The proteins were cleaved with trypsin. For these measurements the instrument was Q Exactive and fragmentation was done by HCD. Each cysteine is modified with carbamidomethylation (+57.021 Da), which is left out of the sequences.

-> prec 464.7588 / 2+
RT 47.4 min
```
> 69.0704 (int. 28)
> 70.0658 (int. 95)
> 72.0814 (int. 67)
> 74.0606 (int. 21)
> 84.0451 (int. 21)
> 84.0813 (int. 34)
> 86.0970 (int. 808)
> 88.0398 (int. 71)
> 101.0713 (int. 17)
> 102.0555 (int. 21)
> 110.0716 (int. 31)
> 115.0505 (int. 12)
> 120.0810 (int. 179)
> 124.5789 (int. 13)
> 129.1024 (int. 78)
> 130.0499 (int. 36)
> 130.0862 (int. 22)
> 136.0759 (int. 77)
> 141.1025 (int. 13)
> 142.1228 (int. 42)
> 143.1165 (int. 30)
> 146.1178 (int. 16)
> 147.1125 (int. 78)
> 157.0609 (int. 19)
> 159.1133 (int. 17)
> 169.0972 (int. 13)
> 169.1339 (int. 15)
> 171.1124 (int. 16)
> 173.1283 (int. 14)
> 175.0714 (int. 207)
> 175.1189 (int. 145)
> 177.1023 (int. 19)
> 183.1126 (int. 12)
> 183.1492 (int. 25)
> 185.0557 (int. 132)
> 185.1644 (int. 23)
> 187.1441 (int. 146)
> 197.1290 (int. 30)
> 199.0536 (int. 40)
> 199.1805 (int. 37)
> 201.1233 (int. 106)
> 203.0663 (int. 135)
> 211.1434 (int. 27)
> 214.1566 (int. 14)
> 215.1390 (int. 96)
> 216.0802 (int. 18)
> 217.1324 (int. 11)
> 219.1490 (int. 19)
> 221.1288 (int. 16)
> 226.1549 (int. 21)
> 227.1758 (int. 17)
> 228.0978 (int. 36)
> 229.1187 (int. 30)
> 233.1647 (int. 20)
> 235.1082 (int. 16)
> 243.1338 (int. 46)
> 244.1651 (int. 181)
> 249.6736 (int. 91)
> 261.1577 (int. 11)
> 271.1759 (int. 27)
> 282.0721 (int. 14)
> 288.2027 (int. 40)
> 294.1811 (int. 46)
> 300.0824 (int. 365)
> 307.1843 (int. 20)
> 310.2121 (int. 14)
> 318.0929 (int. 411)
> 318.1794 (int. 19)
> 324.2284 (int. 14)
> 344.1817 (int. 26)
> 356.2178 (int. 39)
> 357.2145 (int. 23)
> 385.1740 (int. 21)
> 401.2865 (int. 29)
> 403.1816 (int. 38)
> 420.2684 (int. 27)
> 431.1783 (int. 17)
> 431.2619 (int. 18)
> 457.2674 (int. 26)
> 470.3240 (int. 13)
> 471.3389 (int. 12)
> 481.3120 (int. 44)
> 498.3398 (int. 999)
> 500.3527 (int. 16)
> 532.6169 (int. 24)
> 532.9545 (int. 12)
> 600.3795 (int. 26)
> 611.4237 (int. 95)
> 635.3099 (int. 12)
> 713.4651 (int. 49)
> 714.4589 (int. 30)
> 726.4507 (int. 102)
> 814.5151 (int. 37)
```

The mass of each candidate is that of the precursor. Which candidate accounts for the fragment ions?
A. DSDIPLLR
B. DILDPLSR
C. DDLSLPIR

Which one? A, DSDIPLLR.

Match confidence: high, 99%
Peak identities: 175.1189 is y1+ +R, 288.2027 is y2+ +L, 401.2865 is y3+ +L, 498.3398 is y4+ +P, 249.6736 is y4++, 611.4237 is y5+ +I, 726.4507 is y6+ +D, 203.0663 is b2+ +DS, 318.0929 is b3+ +D, 431.1783 is b4+ +I, 271.1759 is y2-NH3+, 481.3120 is y4-NH3+, 185.0557 is b2-H2O+, 300.0824 is b3-H2O+, 88.0398 is a1+, 175.0714 is a2+, 403.1816 is a4+, 183.1492 is int IP-CO, 199.1805 is int LL-CO, 201.1233 is int DI-CO, 211.1434 is int IP, 227.1758 is int LL, 229.1187 is int DI, 324.2284 is int IPL, 70.0658 is imm P, 86.0970 is imm L/I